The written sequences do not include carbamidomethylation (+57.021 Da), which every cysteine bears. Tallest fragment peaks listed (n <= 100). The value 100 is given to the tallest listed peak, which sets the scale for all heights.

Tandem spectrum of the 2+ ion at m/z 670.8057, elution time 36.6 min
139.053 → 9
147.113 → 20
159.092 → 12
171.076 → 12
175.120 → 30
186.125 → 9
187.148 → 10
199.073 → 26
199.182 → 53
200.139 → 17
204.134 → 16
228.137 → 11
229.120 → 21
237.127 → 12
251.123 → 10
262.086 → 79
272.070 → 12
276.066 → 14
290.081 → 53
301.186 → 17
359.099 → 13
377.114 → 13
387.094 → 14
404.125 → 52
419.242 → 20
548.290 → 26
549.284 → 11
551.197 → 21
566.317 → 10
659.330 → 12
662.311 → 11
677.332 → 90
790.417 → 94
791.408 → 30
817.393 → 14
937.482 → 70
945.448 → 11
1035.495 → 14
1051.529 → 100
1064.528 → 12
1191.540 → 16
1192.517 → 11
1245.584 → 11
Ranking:
  CENFIEEMIR [0.99]
Mods: only the fixed ones; Calculated mass: 1339.5901 Da; Bond coverage: 7 of 9; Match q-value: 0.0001; Neutral mass: 1339.597 Da
Annotation:
175.12,y1
419.24,y3
548.29,y4
677.33,y5
790.42,y6
937.48,y7
1051.53,y8
290.08,b2
404.13,b3
551.20,b4
272.07,b2-H2O
387.09,b3-NH3
262.09,a2

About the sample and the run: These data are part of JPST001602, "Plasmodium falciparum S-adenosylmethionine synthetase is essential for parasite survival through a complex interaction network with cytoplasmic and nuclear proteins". Sample conditions: organism: Plasmodium falciparum; strain: NF54; extract: streptavidin pull-down of biotinylated proteins; method: nanoLC-MS/MS Orbitrap Exploris 480 DDA positive mode. The proteins were cleaved with trypsin. The method of fragmentation was HCD.